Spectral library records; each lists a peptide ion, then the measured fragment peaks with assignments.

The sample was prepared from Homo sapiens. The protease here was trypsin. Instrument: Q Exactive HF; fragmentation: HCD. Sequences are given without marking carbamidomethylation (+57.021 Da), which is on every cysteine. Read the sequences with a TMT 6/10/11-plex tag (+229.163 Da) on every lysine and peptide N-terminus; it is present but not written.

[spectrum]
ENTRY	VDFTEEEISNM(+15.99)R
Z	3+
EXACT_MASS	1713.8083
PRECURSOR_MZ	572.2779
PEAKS
<mz>112.09</mz><i>4</i> = imm R-NH3
<mz>115.09</mz><i>3</i>
<mz>116.07</mz><i>3</i>
<mz>120.08</mz><i>31</i> = imm F
<mz>136.08</mz><i>5</i>
<mz>155.08</mz><i>4</i>
<mz>158.09</mz><i>7</i> = y1-NH3
<mz>167.08</mz><i>5</i>
<mz>173.15</mz><i>4</i>
<mz>175.12</mz><i>17</i> = y1
<mz>183.11</mz><i>4</i>
<mz>185.13</mz><i>14</i>
<mz>187.07</mz><i>3</i>
<mz>195.08</mz><i>5</i>
<mz>197.13</mz><i>7</i>
<mz>198.09</mz><i>4</i>
<mz>201.12</mz><i>4</i>
<mz>202.08</mz><i>4</i>
<mz>213.09</mz><i>6</i>
<mz>215.14</mz><i>4</i>
<mz>230.17</mz><i>51</i> = cleaved tag
<mz>230.18</mz><i>9</i>
<mz>231.10</mz><i>7</i>
<mz>238.14</mz><i>4</i>
<mz>241.08</mz><i>17</i>
<mz>241.13</mz><i>7</i>
<mz>245.08</mz><i>4</i>
<mz>256.16</mz><i>4</i>
<mz>258.16</mz><i>6</i> = y2-CH4SO
<mz>259.09</mz><i>9</i>
<mz>273.21</mz><i>5</i>
<mz>282.18</mz><i>5</i>
<mz>301.24</mz><i>12</i> = a1
<mz>313.64</mz><i>10</i>
<mz>316.11</mz><i>7</i>
<mz>329.24</mz><i>16</i> = b1
<mz>337.69</mz><i>6</i>
<mz>345.20</mz><i>12</i>
<mz>355.17</mz><i>4</i>
<mz>356.20</mz><i>3</i>
<mz>359.21</mz><i>6</i>
<mz>367.27</mz><i>4</i>
<mz>372.20</mz><i>9</i> = y3-CH4SO
<mz>376.28</mz><i>18</i>
<mz>384.30</mz><i>15</i>
<mz>416.23</mz><i>13</i>
<mz>426.27</mz><i>10</i>
<mz>431.79</mz><i>5</i>
<mz>432.21</mz><i>4</i>
<mz>436.20</mz><i>6</i> = y3
<mz>442.20</mz><i>5</i>
<mz>443.26</mz><i>4</i>
<mz>444.27</mz><i>100</i> = b2
<mz>458.29</mz><i>11</i>
<mz>459.23</mz><i>68</i> = y4-CH4SO
<mz>487.31</mz><i>5</i>
<mz>497.38</mz><i>10</i>
<mz>501.32</mz><i>8</i>
<mz>523.23</mz><i>24</i> = y4
<mz>527.31</mz><i>5</i>
<mz>529.32</mz><i>12</i>
<mz>545.32</mz><i>12</i>
<mz>551.83</mz><i>5</i>
<mz>555.31</mz><i>13</i>
<mz>563.34</mz><i>13</i> = a3
<mz>583.24</mz><i>3</i>
<mz>591.33</mz><i>31</i> = b3
<mz>602.34</mz><i>3</i>
<mz>610.46</mz><i>4</i>
<mz>618.37</mz><i>4</i>
<mz>628.36</mz><i>11</i>
<mz>630.37</mz><i>5</i>
<mz>636.31</mz><i>8</i> = y5
<mz>646.37</mz><i>9</i>
<mz>648.36</mz><i>8</i>
<mz>658.36</mz><i>11</i>
<mz>664.39</mz><i>9</i> = a4
<mz>670.34</mz><i>10</i>
<mz>674.37</mz><i>27</i> = b4-H2O
<mz>683.35</mz><i>6</i>
<mz>685.38</mz><i>4</i>
<mz>692.38</mz><i>24</i> = b4
<mz>701.36</mz><i>20</i> = y6-CH4SO
<mz>703.39</mz><i>4</i>
<mz>719.42</mz><i>4</i>
<mz>725.49</mz><i>4</i>
<mz>729.40</mz><i>16</i>
<mz>741.38</mz><i>6</i>
<mz>747.41</mz><i>11</i>
<mz>777.40</mz><i>3</i>
<mz>793.43</mz><i>12</i> = a5
<mz>803.41</mz><i>3</i> = b5-H2O
<mz>812.39</mz><i>5</i>
<mz>821.42</mz><i>26</i> = b5
<mz>830.40</mz><i>14</i> = y7-CH4SO
<mz>838.39</mz><i>5</i>
<mz>855.42</mz><i>8</i>
<mz>922.47</mz><i>5</i> = a6
<mz>950.47</mz><i>16</i> = b6
<mz>1079.51</mz><i>5</i> = b7
Match confidence: confident

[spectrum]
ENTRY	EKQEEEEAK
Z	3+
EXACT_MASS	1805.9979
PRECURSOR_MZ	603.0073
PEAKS
<mz>110.07</mz><i>22</i>
<mz>112.09</mz><i>8</i>
<mz>120.09</mz><i>3</i>
<mz>156.12</mz><i>4</i>
<mz>158.09</mz><i>8</i>
<mz>159.13</mz><i>5</i>
<mz>167.10</mz><i>3</i>
<mz>173.15</mz><i>9</i>
<mz>175.12</mz><i>20</i>
<mz>175.16</mz><i>6</i>
<mz>176.16</mz><i>9</i>
<mz>185.13</mz><i>9</i>
<mz>186.15</mz><i>4</i>
<mz>188.16</mz><i>9</i>
<mz>191.11</mz><i>3</i>
<mz>201.10</mz><i>4</i>
<mz>201.12</mz><i>3</i>
<mz>208.36</mz><i>4</i>
<mz>208.37</mz><i>21</i>
<mz>208.37</mz><i>3</i>
<mz>208.38</mz><i>4</i>
<mz>208.38</mz><i>4</i>
<mz>208.38</mz><i>4</i>
<mz>208.39</mz><i>3</i>
<mz>229.17</mz><i>6</i>
<mz>230.17</mz><i>100</i> = cleaved tag
<mz>230.18</mz><i>19</i>
<mz>232.14</mz><i>17</i>
<mz>241.08</mz><i>5</i>
<mz>247.20</mz><i>3</i>
<mz>248.18</mz><i>6</i>
<mz>318.79</mz><i>3</i>
<mz>331.22</mz><i>13</i> = a1
<mz>336.80</mz><i>3</i>
<mz>344.74</mz><i>9</i>
<mz>345.20</mz><i>4</i>
<mz>358.74</mz><i>5</i> = b2++
<mz>359.21</mz><i>15</i> = b1
<mz>376.28</mz><i>24</i> = y1
<mz>384.30</mz><i>6</i>
<mz>408.77</mz><i>12</i>
<mz>422.77</mz><i>9</i> = b3++
<mz>425.75</mz><i>4</i>
<mz>439.75</mz><i>7</i>
<mz>447.31</mz><i>28</i> = y2
<mz>473.26</mz><i>6</i>
<mz>473.29</mz><i>21</i>
<mz>474.26</mz><i>12</i>
<mz>487.29</mz><i>12</i> = b4++
<mz>490.28</mz><i>19</i>
<mz>503.77</mz><i>4</i>
<mz>504.27</mz><i>19</i>
<mz>530.28</mz><i>3</i>
<mz>537.81</mz><i>9</i>
<mz>539.81</mz><i>5</i>
<mz>551.81</mz><i>11</i> = b5++
<mz>558.34</mz><i>5</i> = y3-H2O
<mz>570.81</mz><i>7</i>
<mz>575.31</mz><i>24</i>
<mz>576.36</mz><i>14</i> = y3
<mz>616.33</mz><i>16</i> = b6++
<mz>666.86</mz><i>8</i>
<mz>680.85</mz><i>14</i> = b7++
<mz>687.40</mz><i>4</i>
<mz>702.40</mz><i>3</i>
<mz>705.40</mz><i>10</i> = y4
<mz>710.42</mz><i>4</i>
<mz>716.37</mz><i>6</i> = b8++
<mz>724.90</mz><i>7</i> = y8++
<mz>725.37</mz><i>4</i>
<mz>729.37</mz><i>3</i>
<mz>789.42</mz><i>5</i>
<mz>816.43</mz><i>13</i> = y5-H2O
<mz>824.94</mz><i>13</i>
<mz>825.44</mz><i>30</i>
<mz>834.44</mz><i>8</i> = y5
<mz>917.49</mz><i>4</i>
<mz>944.49</mz><i>3</i>
<mz>945.48</mz><i>4</i>
<mz>945.58</mz><i>3</i> = a4
<mz>963.48</mz><i>5</i> = y6
<mz>973.51</mz><i>3</i>
<mz>973.57</mz><i>4</i> = b4
<mz>982.48</mz><i>4</i>
<mz>1007.54</mz><i>10</i>
<mz>1073.53</mz><i>5</i> = y7-H2O
<mz>1078.61</mz><i>4</i>
<mz>1091.54</mz><i>4</i> = y7
<mz>1102.61</mz><i>4</i> = b5
<mz>1202.57</mz><i>3</i>
<mz>1203.57</mz><i>4</i>
<mz>1204.57</mz><i>4</i>
<mz>1231.65</mz><i>5</i> = b6
<mz>1273.61</mz><i>3</i>
<mz>1291.67</mz><i>4</i>
<mz>1360.70</mz><i>5</i> = b7
<mz>1474.73</mz><i>4</i>
<mz>1490.75</mz><i>9</i>
<mz>1492.76</mz><i>16</i>
<mz>1496.77</mz><i>11</i>
Match confidence: confident

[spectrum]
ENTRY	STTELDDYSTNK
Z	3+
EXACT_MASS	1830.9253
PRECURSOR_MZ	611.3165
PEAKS
<mz>110.16</mz><i>2</i>
<mz>116.07</mz><i>4</i>
<mz>119.05</mz><i>11</i>
<mz>124.90</mz><i>1</i>
<mz>125.07</mz><i>1</i>
<mz>136.08</mz><i>100</i> = imm Y
<mz>143.08</mz><i>4</i>
<mz>157.13</mz><i>2</i>
<mz>161.09</mz><i>4</i> = internal ST-CO
<mz>162.08</mz><i>1</i>
<mz>171.08</mz><i>3</i> = internal ST-H2O
<mz>173.15</mz><i>3</i>
<mz>175.12</mz><i>2</i>
<mz>176.16</mz><i>1</i>
<mz>185.06</mz><i>3</i>
<mz>186.15</mz><i>3</i>
<mz>188.07</mz><i>1</i>
<mz>188.16</mz><i>3</i>
<mz>189.09</mz><i>2</i> = internal ST
<mz>193.14</mz><i>1</i>
<mz>197.13</mz><i>3</i>
<mz>199.07</mz><i>1</i>
<mz>201.12</mz><i>2</i> = internal LD-CO
<mz>203.07</mz><i>2</i> = internal DD-CO
<mz>223.11</mz><i>2</i> = internal YS-CO
<mz>225.12</mz><i>2</i>
<mz>229.12</mz><i>6</i> = internal LD
<mz>229.17</mz><i>2</i>
<mz>230.08</mz><i>1</i>
<mz>230.17</mz><i>61</i> = cleaved tag
<mz>230.18</mz><i>3</i>
<mz>231.06</mz><i>4</i> = internal DD
<mz>233.09</mz><i>3</i> = internal YS-H2O
<mz>240.10</mz><i>2</i>
<mz>242.14</mz><i>2</i>
<mz>248.18</mz><i>2</i>
<mz>251.10</mz><i>11</i> = internal YS
<mz>279.10</mz><i>1</i> = internal DY
<mz>289.21</mz><i>3</i> = a1
<mz>298.14</mz><i>2</i>
<mz>301.21</mz><i>2</i>
<mz>304.36</mz><i>1</i>
<mz>313.18</mz><i>2</i>
<mz>313.24</mz><i>3</i>
<mz>315.67</mz><i>1</i>
<mz>317.20</mz><i>9</i> = b1
<mz>321.69</mz><i>2</i>
<mz>330.27</mz><i>3</i>
<mz>330.70</mz><i>2</i> = y4-H2O++
<mz>340.15</mz><i>1</i>
<mz>344.15</mz><i>4</i> = internal LDD
<mz>348.12</mz><i>2</i>
<mz>374.22</mz><i>2</i>
<mz>376.28</mz><i>29</i> = y1
<mz>390.26</mz><i>3</i> = a2
<mz>400.24</mz><i>2</i> = b2-H2O
<mz>418.25</mz><i>11</i> = b2
<mz>447.28</mz><i>1</i>
<mz>457.26</mz><i>1</i>
<mz>473.29</mz><i>9</i> = y2-NH3
<mz>475.27</mz><i>6</i>
<mz>490.32</mz><i>42</i> = y2
<mz>491.30</mz><i>6</i> = a3
<mz>501.29</mz><i>14</i> = b3-H2O
<mz>519.30</mz><i>19</i> = b3
<mz>529.32</mz><i>1</i>
<mz>547.34</mz><i>2</i>
<mz>563.27</mz><i>2</i>
<mz>573.36</mz><i>2</i> = y3-H2O
<mz>574.34</mz><i>4</i> = y3-NH3
<mz>576.32</mz><i>1</i>
<mz>587.37</mz><i>1</i>
<mz>591.37</mz><i>26</i> = y3
<mz>601.35</mz><i>1</i>
<mz>602.34</mz><i>1</i>
<mz>604.31</mz><i>4</i>
<mz>619.34</mz><i>1</i>
<mz>620.35</mz><i>18</i> = a4
<mz>625.35</mz><i>1</i>
<mz>630.33</mz><i>7</i> = b4-H2O
<mz>642.38</mz><i>13</i>
<mz>644.35</mz><i>1</i>
<mz>647.34</mz><i>5</i>
<mz>648.34</mz><i>84</i> = b4
<mz>660.39</mz><i>2</i> = y4-H2O
<mz>661.37</mz><i>1</i> = y4-NH3
<mz>676.35</mz><i>1</i>
<mz>678.40</mz><i>26</i> = y4
<mz>687.34</mz><i>2</i>
<mz>733.43</mz><i>3</i> = a5
<mz>761.42</mz><i>10</i> = b5
<mz>841.46</mz><i>4</i> = y5
<mz>858.44</mz><i>1</i> = b6-H2O
<mz>859.44</mz><i>1</i> = b6-H2O iso1
<mz>876.45</mz><i>20</i> = b6
<mz>919.49</mz><i>4</i>
<mz>973.47</mz><i>6</i> = b7-H2O
<mz>990.48</mz><i>2</i>
<mz>991.48</mz><i>58</i> = b7
<mz>1126.54</mz><i>1</i>
Match confidence: confident

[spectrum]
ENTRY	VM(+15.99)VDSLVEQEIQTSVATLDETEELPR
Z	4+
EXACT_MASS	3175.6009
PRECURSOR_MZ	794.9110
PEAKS
<mz>120.08</mz><i>6</i>
<mz>136.08</mz><i>7</i>
<mz>140.08</mz><i>6</i>
<mz>147.08</mz><i>6</i>
<mz>156.08</mz><i>9</i>
<mz>158.09</mz><i>8</i> = y1-NH3
<mz>159.09</mz><i>7</i>
<mz>159.11</mz><i>6</i>
<mz>173.06</mz><i>12</i>
<mz>173.09</mz><i>6</i> = internal AT
<mz>175.12</mz><i>40</i> = y1
<mz>185.09</mz><i>6</i>
<mz>187.14</mz><i>18</i> = internal TL-CO
<mz>195.08</mz><i>14</i>
<mz>197.13</mz><i>11</i> = internal TL-H2O
<mz>201.12</mz><i>10</i> = internal SL
<mz>212.10</mz><i>21</i> = internal QT-H2O
<mz>212.14</mz><i>6</i>
<mz>213.09</mz><i>14</i> = internal ET-H2O
<mz>215.14</mz><i>15</i> = internal TL
<mz>223.07</mz><i>6</i>
<mz>225.12</mz><i>10</i> = internal EI-H2O
<mz>229.12</mz><i>21</i> = internal VE
<mz>230.11</mz><i>17</i> = internal QT
<mz>230.17</mz><i>14</i> = cleaved tag
<mz>231.10</mz><i>12</i> = internal ET
<mz>238.64</mz><i>7</i>
<mz>240.10</mz><i>52</i> = internal EQ-H2O
<mz>241.08</mz><i>24</i> = internal EE-H2O
<mz>242.15</mz><i>15</i> = internal IQ
<mz>243.13</mz><i>6</i> = internal EI
<mz>245.08</mz><i>11</i> = internal DE
<mz>255.15</mz><i>36</i> = y2-NH3
<mz>258.11</mz><i>38</i> = internal EQ
<mz>259.09</mz><i>8</i> = internal EE
<mz>270.14</mz><i>8</i>
<mz>272.17</mz><i>67</i> = y2
<mz>281.12</mz><i>7</i>
<mz>299.13</mz><i>6</i>
<mz>301.11</mz><i>18</i>
<mz>301.24</mz><i>10</i> = a1
<mz>326.17</mz><i>6</i>
<mz>328.11</mz><i>7</i>
<mz>329.24</mz><i>18</i> = b1
<mz>330.17</mz><i>7</i> = internal TLD
<mz>342.13</mz><i>7</i> = internal ETE-H2O
<mz>345.69</mz><i>6</i>
<mz>352.11</mz><i>14</i>
<mz>353.18</mz><i>14</i> = internal QEI-H2O
<mz>354.17</mz><i>7</i>
<mz>357.18</mz><i>9</i> = internal VEQ
<mz>360.14</mz><i>7</i> = internal ETE
<mz>369.14</mz><i>23</i> = internal EQE-H2O
<mz>370.12</mz><i>8</i>
<mz>371.19</mz><i>15</i> = internal QEI
<mz>376.28</mz><i>9</i>
<mz>380.20</mz><i>7</i>
<mz>381.18</mz><i>6</i>
<mz>385.26</mz><i>36</i> = y3
<mz>387.15</mz><i>12</i> = internal EQE
<mz>389.20</mz><i>15</i>
<mz>414.20</mz><i>7</i>
<mz>436.74</mz><i>15</i>
<mz>457.16</mz><i>6</i>
<mz>476.27</mz><i>31</i> = b2
<mz>482.22</mz><i>7</i>
<mz>495.28</mz><i>14</i>
<mz>514.30</mz><i>35</i> = y4
<mz>575.34</mz><i>14</i> = b3
<mz>626.37</mz><i>29</i> = b4-CH4SO
<mz>643.34</mz><i>28</i> = y5
<mz>688.35</mz><i>12</i>
<mz>690.37</mz><i>40</i> = b4
<mz>695.39</mz><i>9</i>
<mz>713.40</mz><i>29</i> = b5-CH4SO
<mz>744.39</mz><i>46</i> = y6
<mz>759.39</mz><i>47</i> = b5-H2O
<mz>777.40</mz><i>87</i> = b5
<mz>798.49</mz><i>14</i>
<mz>808.48</mz><i>8</i>
<mz>826.49</mz><i>29</i> = b6-CH4SO
<mz>855.42</mz><i>14</i> = y7-H2O
<mz>862.49</mz><i>19</i> = a6
<mz>872.47</mz><i>20</i> = b6-H2O
<mz>873.43</mz><i>41</i> = y7
<mz>890.49</mz><i>100</i> = b6
<mz>925.56</mz><i>22</i> = b7-CH4SO
<mz>970.45</mz><i>7</i> = y8-H2O
<mz>988.46</mz><i>71</i> = y8
<mz>989.55</mz><i>59</i> = b7
<mz>1002.54</mz><i>6</i>
<mz>1054.60</mz><i>12</i> = b8-CH4SO
<mz>1101.54</mz><i>20</i> = y9
<mz>1118.60</mz><i>24</i> = b8
<mz>1202.59</mz><i>25</i> = y10
<mz>1255.62</mz><i>7</i> = y11-H2O
<mz>1273.63</mz><i>25</i> = y11
<mz>1372.70</mz><i>6</i> = y12
<mz>1375.70</mz><i>8</i> = b10
<mz>1560.78</mz><i>6</i> = y14
Match confidence: confident

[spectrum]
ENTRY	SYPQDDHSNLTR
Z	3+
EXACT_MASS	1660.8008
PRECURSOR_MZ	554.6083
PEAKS
<mz>110.07</mz><i>100</i> = imm H
<mz>112.09</mz><i>5</i> = imm R-NH3
<mz>115.09</mz><i>9</i>
<mz>116.07</mz><i>6</i>
<mz>136.08</mz><i>21</i> = imm Y
<mz>155.08</mz><i>3</i>
<mz>158.09</mz><i>13</i> = y1-NH3
<mz>173.15</mz><i>7</i>
<mz>175.12</mz><i>42</i> = y1
<mz>176.16</mz><i>4</i>
<mz>181.06</mz><i>4</i>
<mz>185.13</mz><i>4</i>
<mz>186.15</mz><i>4</i>
<mz>187.11</mz><i>4</i>
<mz>188.16</mz><i>4</i>
<mz>199.07</mz><i>4</i>
<mz>201.12</mz><i>3</i>
<mz>202.08</mz><i>12</i> = internal SN
<mz>207.09</mz><i>3</i> = internal HS-H2O
<mz>225.10</mz><i>15</i> = internal HS
<mz>226.12</mz><i>8</i> = internal PQ
<mz>227.07</mz><i>5</i>
<mz>230.17</mz><i>61</i> = cleaved tag
<mz>230.18</mz><i>11</i>
<mz>236.07</mz><i>4</i>
<mz>245.08</mz><i>5</i>
<mz>253.09</mz><i>14</i> = internal DH
<mz>259.14</mz><i>10</i> = y2-NH3
<mz>276.17</mz><i>8</i> = y2
<mz>287.19</mz><i>3</i>
<mz>289.16</mz><i>4</i>
<mz>289.21</mz><i>9</i> = a1
<mz>299.19</mz><i>5</i>
<mz>317.20</mz><i>47</i> = b1
<mz>324.12</mz><i>3</i>
<mz>341.15</mz><i>6</i> = internal PQD
<mz>353.18</mz><i>3</i>
<mz>355.19</mz><i>5</i> = y6-H2O++
<mz>364.20</mz><i>4</i> = y6++
<mz>372.22</mz><i>3</i> = y3-NH3
<mz>376.28</mz><i>15</i>
<mz>379.16</mz><i>5</i>
<mz>384.30</mz><i>8</i>
<mz>389.25</mz><i>5</i> = y3
<mz>392.24</mz><i>3</i>
<mz>394.24</mz><i>5</i>
<mz>396.19</mz><i>3</i>
<mz>431.25</mz><i>10</i>
<mz>434.26</mz><i>3</i>
<mz>435.76</mz><i>4</i>
<mz>439.15</mz><i>3</i>
<mz>452.23</mz><i>3</i> = internal HSNL
<mz>452.27</mz><i>31</i> = a2
<mz>456.17</mz><i>3</i> = internal PQDD
<mz>462.25</mz><i>7</i> = b2-H2O
<mz>463.31</mz><i>4</i>
<mz>479.26</mz><i>4</i>
<mz>480.27</mz><i>88</i> = b2
<mz>486.27</mz><i>5</i> = y4-NH3
<mz>486.28</mz><i>4</i>
<mz>490.28</mz><i>10</i>
<mz>500.27</mz><i>9</i>
<mz>503.29</mz><i>15</i> = y4
<mz>512.35</mz><i>5</i>
<mz>516.29</mz><i>3</i>
<mz>518.28</mz><i>19</i>
<mz>522.30</mz><i>8</i>
<mz>532.83</mz><i>7</i>
<mz>534.81</mz><i>7</i>
<mz>545.82</mz><i>10</i>
<mz>563.32</mz><i>19</i>
<mz>571.26</mz><i>3</i> = b8-H2O++
<mz>572.32</mz><i>4</i> = y5-H2O
<mz>590.33</mz><i>54</i> = y5
<mz>594.34</mz><i>5</i>
<mz>600.31</mz><i>5</i>
<mz>612.85</mz><i>7</i>
<mz>619.32</mz><i>19</i>
<mz>629.31</mz><i>3</i>
<mz>629.39</mz><i>5</i>
<mz>647.32</mz><i>52</i>
<mz>670.87</mz><i>3</i>
<mz>677.38</mz><i>3</i> = a4
<mz>705.38</mz><i>6</i> = b4
<mz>709.37</mz><i>5</i> = y6-H2O
<mz>712.47</mz><i>4</i>
<mz>718.39</mz><i>3</i>
<mz>725.35</mz><i>3</i>
<mz>727.38</mz><i>22</i> = y6
<mz>746.39</mz><i>10</i>
<mz>820.40</mz><i>13</i> = b5
<mz>842.41</mz><i>7</i> = y7
<mz>906.51</mz><i>6</i>
<mz>918.40</mz><i>4</i> = b6-NH3
<mz>932.49</mz><i>12</i>
<mz>935.43</mz><i>21</i> = b6
<mz>949.52</mz><i>4</i>
<mz>957.44</mz><i>7</i> = y8
<mz>968.51</mz><i>5</i>
<mz>990.46</mz><i>9</i>
Match confidence: confident

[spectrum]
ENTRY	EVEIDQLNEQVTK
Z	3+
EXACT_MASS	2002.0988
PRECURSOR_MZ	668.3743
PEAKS
<mz>110.07</mz><i>3</i>
<mz>113.07</mz><i>2</i>
<mz>120.08</mz><i>2</i>
<mz>133.06</mz><i>10</i>
<mz>136.08</mz><i>12</i>
<mz>157.10</mz><i>3</i>
<mz>171.08</mz><i>4</i>
<mz>172.11</mz><i>4</i>
<mz>173.15</mz><i>3</i>
<mz>175.12</mz><i>2</i>
<mz>182.13</mz><i>3</i>
<mz>183.11</mz><i>7</i> = internal VT-H2O
<mz>185.06</mz><i>3</i>
<mz>188.16</mz><i>2</i>
<mz>197.13</mz><i>9</i>
<mz>199.07</mz><i>3</i>
<mz>200.10</mz><i>14</i>
<mz>200.14</mz><i>3</i> = internal LN-CO
<mz>201.12</mz><i>3</i> = internal VT
<mz>211.11</mz><i>3</i> = internal VE-H2O
<mz>216.10</mz><i>6</i> = internal DQ-CO
<mz>217.13</mz><i>4</i>
<mz>225.12</mz><i>3</i>
<mz>226.08</mz><i>13</i>
<mz>227.07</mz><i>3</i>
<mz>228.13</mz><i>10</i> = internal LN
<mz>229.12</mz><i>14</i> = internal VE
<mz>230.17</mz><i>47</i> = cleaved tag
<mz>230.18</mz><i>3</i>
<mz>240.10</mz><i>6</i> = internal EQ-H2O
<mz>241.08</mz><i>3</i>
<mz>244.09</mz><i>24</i> = internal DQ
<mz>248.18</mz><i>3</i>
<mz>258.11</mz><i>3</i> = internal EQ
<mz>294.14</mz><i>4</i>
<mz>310.14</mz><i>3</i>
<mz>312.16</mz><i>6</i>
<mz>327.70</mz><i>3</i>
<mz>328.16</mz><i>7</i>
<mz>331.22</mz><i>5</i> = a1
<mz>337.11</mz><i>3</i>
<mz>339.17</mz><i>4</i>
<mz>340.15</mz><i>6</i> = internal EID-H2O
<mz>343.72</mz><i>3</i> = y4-H2O++
<mz>355.12</mz><i>3</i>
<mz>357.18</mz><i>5</i> = internal IDQ
<mz>358.16</mz><i>3</i> = internal EID
<mz>359.03</mz><i>2</i>
<mz>359.21</mz><i>22</i> = b1
<mz>372.15</mz><i>5</i> = internal NEQ
<mz>375.27</mz><i>3</i>
<mz>376.28</mz><i>74</i> = y1
<mz>384.30</mz><i>2</i>
<mz>407.19</mz><i>4</i>
<mz>430.29</mz><i>6</i> = a2
<mz>433.30</mz><i>4</i>
<mz>450.20</mz><i>2</i>
<mz>458.28</mz><i>27</i> = b2
<mz>459.31</mz><i>3</i> = y2-H2O
<mz>477.32</mz><i>100</i> = y2
<mz>478.24</mz><i>4</i>
<mz>489.36</mz><i>22</i>
<mz>491.22</mz><i>2</i>
<mz>506.24</mz><i>18</i>
<mz>558.38</mz><i>3</i> = y3-H2O
<mz>559.33</mz><i>11</i> = a3
<mz>576.39</mz><i>53</i> = y3
<mz>587.32</mz><i>96</i> = b3
<mz>618.40</mz><i>8</i>
<mz>620.31</mz><i>4</i>
<mz>629.35</mz><i>2</i>
<mz>650.34</mz><i>4</i>
<mz>654.40</mz><i>3</i>
<mz>672.41</mz><i>6</i> = a4
<mz>677.44</mz><i>10</i>
<mz>682.40</mz><i>5</i> = b4-H2O
<mz>686.44</mz><i>3</i> = y4-H2O
<mz>687.42</mz><i>7</i> = y4-NH3
<mz>700.41</mz><i>38</i> = b4
<mz>704.45</mz><i>11</i> = y4
<mz>717.43</mz><i>3</i>
<mz>733.43</mz><i>12</i>
<mz>797.42</mz><i>5</i> = b5-H2O
<mz>815.43</mz><i>72</i> = b5
<mz>815.48</mz><i>4</i> = y5-H2O
<mz>832.46</mz><i>12</i>
<mz>833.50</mz><i>6</i> = y5
<mz>840.43</mz><i>2</i>
<mz>846.51</mz><i>5</i>
<mz>912.42</mz><i>37</i>
<mz>915.50</mz><i>9</i> = a6
<mz>925.48</mz><i>4</i> = b6-H2O
<mz>930.51</mz><i>3</i> = y6-NH3
<mz>943.49</mz><i>50</i> = b6
<mz>947.54</mz><i>6</i> = y6
<mz>1011.49</mz><i>5</i>
<mz>1056.58</mz><i>4</i> = b7
<mz>1112.53</mz><i>3</i>
<mz>1140.53</mz><i>4</i>
<mz>1197.55</mz><i>8</i>
Match confidence: confident